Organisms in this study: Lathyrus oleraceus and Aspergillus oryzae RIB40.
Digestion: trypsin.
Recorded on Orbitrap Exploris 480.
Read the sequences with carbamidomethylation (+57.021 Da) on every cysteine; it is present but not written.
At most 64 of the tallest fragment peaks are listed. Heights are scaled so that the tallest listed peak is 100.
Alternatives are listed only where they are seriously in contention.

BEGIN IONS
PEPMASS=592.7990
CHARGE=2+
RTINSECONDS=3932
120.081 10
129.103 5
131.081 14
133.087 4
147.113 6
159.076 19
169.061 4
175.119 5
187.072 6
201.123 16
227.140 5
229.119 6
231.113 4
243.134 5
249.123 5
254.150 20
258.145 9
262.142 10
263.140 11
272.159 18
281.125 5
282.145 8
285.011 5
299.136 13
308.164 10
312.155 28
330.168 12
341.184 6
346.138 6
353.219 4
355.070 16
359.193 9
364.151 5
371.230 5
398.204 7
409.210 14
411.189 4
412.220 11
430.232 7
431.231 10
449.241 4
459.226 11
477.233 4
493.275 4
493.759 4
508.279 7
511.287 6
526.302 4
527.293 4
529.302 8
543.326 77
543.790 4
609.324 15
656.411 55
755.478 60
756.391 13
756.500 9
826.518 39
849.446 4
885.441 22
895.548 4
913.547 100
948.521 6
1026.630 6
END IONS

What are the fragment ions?
147.113 -> y1 +K, 262.142 -> y2 +D, 409.210 -> y3 +F, 508.279 -> y4 +V, 609.324 -> y5 +T, 756.391 -> y6 +F, 885.441 -> y7 +E, 187.072 -> b2 +EG, 129.103 -> y1-H2O, 169.061 -> b2-H2O, 282.145 -> b3-H2O, 411.189 -> b4-H2O, 159.076 -> a2, 272.159 -> a3, 120.081 -> F immonium

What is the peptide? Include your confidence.
EGIEFTVFDK
Confidence: 90%
Probable second peptide in the scan: SAISAVLPALSR, 2+, precursor 592.85. Ions: 175.119 -> y1, 359.193 -> b4, 430.232 -> b5, 529.302 -> b6, 543.326 -> y5, 656.411 -> y6, 755.478 -> y7, 826.518 -> y8, 913.547 -> y9, 1026.630 -> y10